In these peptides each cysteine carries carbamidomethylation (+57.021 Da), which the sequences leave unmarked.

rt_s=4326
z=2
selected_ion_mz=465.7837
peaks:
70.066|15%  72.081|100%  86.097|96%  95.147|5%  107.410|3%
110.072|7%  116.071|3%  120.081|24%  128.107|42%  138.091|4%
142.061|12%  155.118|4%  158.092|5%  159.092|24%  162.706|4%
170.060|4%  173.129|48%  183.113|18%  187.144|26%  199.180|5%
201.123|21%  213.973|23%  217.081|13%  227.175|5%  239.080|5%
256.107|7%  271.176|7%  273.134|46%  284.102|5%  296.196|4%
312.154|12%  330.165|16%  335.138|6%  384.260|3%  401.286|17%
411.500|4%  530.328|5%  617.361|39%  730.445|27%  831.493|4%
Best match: VTLSELLR
Est. probability: 99%
Theoretical neutral mass: 929.5546 Da; Error: -1.9 ppm; Explained intensity: 62%; Bonds covered: 5 of 7; Observed mass: 929.553 Da; Peptide ends: one end was not made by the enzyme
Identified fragments:
m/z 72.08: imm(V)
m/z 86.10: imm(L/I)
m/z 173.13: a2
m/z 617.36: y5
m/z 730.45: y6
m/z 201.12: b2
m/z 183.11: b2-H2O
m/z 401.29: y3
m/z 330.17: internal-LSE
m/z 217.08: internal-SE
m/z 312.15: internal-LSE-H2O
m/z 271.18: y2-NH3
m/z 530.33: y4
m/z 158.09: y1-NH3
m/z 199.18: internal-LL-CO
m/z 227.18: internal-LL
m/z 296.20: b3-H2O
m/z 831.49: y7
m/z 384.26: y3-NH3

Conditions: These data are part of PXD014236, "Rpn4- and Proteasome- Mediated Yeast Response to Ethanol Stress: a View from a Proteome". Derived from Saccharomyces cerevisiae. Baker's yeast strains (wild type, RPN4 deletion, and reduced-proteasome PRE1 promoter mutant) were exposed briefly to ethanol. The proteomes were compared to see how the ubiquitin-proteasome system and Rpn4 shape the ethanol stress response. Conditions of this sample: medium: YPD. Proteins were cut into peptides with trypsin. Mass spectrometer used: Q Exactive HF.